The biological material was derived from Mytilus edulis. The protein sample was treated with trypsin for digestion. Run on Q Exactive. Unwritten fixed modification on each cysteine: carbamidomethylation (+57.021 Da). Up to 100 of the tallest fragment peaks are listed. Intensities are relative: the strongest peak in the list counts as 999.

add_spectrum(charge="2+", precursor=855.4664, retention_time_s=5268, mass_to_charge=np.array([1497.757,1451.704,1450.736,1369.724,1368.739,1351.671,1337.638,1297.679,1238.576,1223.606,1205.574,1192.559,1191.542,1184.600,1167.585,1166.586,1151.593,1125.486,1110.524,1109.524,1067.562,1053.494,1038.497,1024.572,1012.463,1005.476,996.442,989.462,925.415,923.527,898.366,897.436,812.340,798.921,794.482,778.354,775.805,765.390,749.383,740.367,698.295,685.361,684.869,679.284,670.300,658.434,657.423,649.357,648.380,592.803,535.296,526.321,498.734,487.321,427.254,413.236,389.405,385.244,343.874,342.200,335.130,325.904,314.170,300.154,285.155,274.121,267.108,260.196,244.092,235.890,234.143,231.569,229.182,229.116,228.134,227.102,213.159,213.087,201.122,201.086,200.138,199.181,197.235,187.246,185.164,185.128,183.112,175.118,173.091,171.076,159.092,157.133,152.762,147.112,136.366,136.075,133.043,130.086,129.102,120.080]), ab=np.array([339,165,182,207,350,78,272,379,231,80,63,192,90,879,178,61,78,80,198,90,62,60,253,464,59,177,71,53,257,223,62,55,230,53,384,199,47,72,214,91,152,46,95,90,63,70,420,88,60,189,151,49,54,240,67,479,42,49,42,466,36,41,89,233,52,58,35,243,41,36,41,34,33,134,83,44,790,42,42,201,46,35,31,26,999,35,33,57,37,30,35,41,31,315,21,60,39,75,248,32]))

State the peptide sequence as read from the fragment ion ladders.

From precursor m/z 855.4664 and charge 2+, the neutral mass comes to 1708.918 Da.

y series, reading in from the C-terminus, initial value water plus a proton (19.018):
y1 147.112: +128.094 = K
y2 260.196: +113.084 = L/I
y4 487.321: +227.125 = a gap that may be A + R, or L/I + N, or Q + V (this step gives no order)
y6 657.423: +170.102 = a gap that may be A + V, or G + L/I (this step gives no order)
y7 794.482: +137.059 = H
y8 923.527: +129.045 = E
y9 1024.572: +101.045 = T
y10 1184.600: +160.028 = C(+57.02)
y11 1297.679: +113.079 = L/I
y13 1497.757: +200.078 = a gap that may be A + E (this step gives no order)
Last y ion to whole peptide (MH+): 212.17 = a gap that may be L/I + V (this step gives no order)

b series from the N-terminal end, starting value H+ (1.007):
b2 213.159: +212.152 = a gap that may be L/I + V (this step gives no order)
b3 342.200: +129.041 = E
b4 413.236: +71.036 = A
b5 526.321: +113.085 = L/I
b? 1053.494: +527.173 = a gap that this step does not resolve
b? 1110.524: +57.030 = G
b? 1223.606: +113.082 = L/I
b? 1337.638: +114.032 = N
b? 1450.736: +113.098 = L/I
Step from the last b ion to MH+ less water: 241.18 = a gap that may be K + L/I (this step gives no order)

These singly charged ions give only part of the sequence: <212.152>EALCTEHGLNLLK. I and L are not distinguished.

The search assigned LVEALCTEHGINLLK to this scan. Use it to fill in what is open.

- LV: calculated 212.152, observed 212.152
Peptide mass: 1708.918 Da (calculated).

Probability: 0.99
Peak identities: y1 +K (147.112) | y2 +L (260.196) | y4 +NL (487.321) | y6 +GI (657.423) | y7 +H (794.482) | y8 +E (923.527) | y9 +T (1024.572) | y10 +C (1184.600) | y10(2+) (592.803) | y11 +L (1297.679) | y11(2+) (649.357) | y12 +A (1368.739) | y12(2+) (684.869) | y13 +E (1497.757) | y13(2+) (749.383) | y14(2+) +V (798.921) | b2 +LV (213.159) | b3 +E (342.200) | b4 +A (413.236) | b5 +L (526.321) | b9 (1053.494) | b10 +G (1110.524) | b11 +I (1223.606) | b12 +N (1337.638) | b13 +L (1450.736) | y1-H2O (129.102) | y1-NH3 (130.086) | y10-H2O (1166.586) | y10-NH3 (1167.585) | y13-H2O(2+) (740.367) | b11-H2O (1205.574) | a2 (185.164) | a4 (385.244) | internal AL-CO (157.133) | internal EA-CO (173.091) | internal AL (185.128) | internal IN-CO (200.138) | internal EA (201.086) | internal VE-CO (201.122) | internal IN (228.134) | internal VE (229.116) | internal EH (267.108) | internal LC (274.121) | internal GIN (285.155) | internal VEA (300.154) | internal EAL (314.170) | immonium C(cam) (133.043)